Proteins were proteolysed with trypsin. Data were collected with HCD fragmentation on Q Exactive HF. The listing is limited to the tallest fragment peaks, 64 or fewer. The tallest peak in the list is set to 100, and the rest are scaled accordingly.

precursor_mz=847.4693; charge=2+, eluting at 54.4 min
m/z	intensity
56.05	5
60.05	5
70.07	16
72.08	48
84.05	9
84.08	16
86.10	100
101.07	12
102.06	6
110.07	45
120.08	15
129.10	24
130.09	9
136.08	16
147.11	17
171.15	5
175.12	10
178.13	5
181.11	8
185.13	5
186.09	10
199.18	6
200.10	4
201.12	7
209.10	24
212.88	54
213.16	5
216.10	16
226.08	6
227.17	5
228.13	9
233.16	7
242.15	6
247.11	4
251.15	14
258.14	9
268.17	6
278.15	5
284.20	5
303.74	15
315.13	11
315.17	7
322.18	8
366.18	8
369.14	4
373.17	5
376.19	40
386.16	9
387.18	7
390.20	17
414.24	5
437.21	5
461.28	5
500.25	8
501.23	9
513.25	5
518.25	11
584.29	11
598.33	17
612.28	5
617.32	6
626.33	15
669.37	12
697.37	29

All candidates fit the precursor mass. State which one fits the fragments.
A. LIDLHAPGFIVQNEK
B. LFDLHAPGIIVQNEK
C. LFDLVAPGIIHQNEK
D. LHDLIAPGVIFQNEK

B fits best.

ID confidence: very strong, 99%
Ions assigned: 70.07 P immonium, 72.08 V immonium, 84.05 E-H2O immonium, 84.08 K-NH3 immonium, 86.10 L/I immonium, 101.07 Q immonium, 102.06 E immonium, 110.07 H immonium, 120.08 F immonium, 129.10 y1-H2O, 130.09 y1-NH3, 147.11 y1, 181.11 HA-CO internal, 199.18 II-CO internal, 209.10 HA internal, 213.16 IV internal, 227.17 II internal, 228.13 VQ internal, 233.16 a2, 251.15 LH internal, 258.14 y2-H2O, 268.17 PGI internal, 284.20 GII internal, 366.18 DLH internal, 373.17 y3-NH3, 376.19 b3, 390.20 y3, 437.21 DLHA internal, 500.25 y4-H2O, 501.23 y4-NH3, 513.25 FDLH internal, 518.25 y4, 598.33 a5, 617.32 y5, 626.33 b5, 669.37 a6, 697.37 b6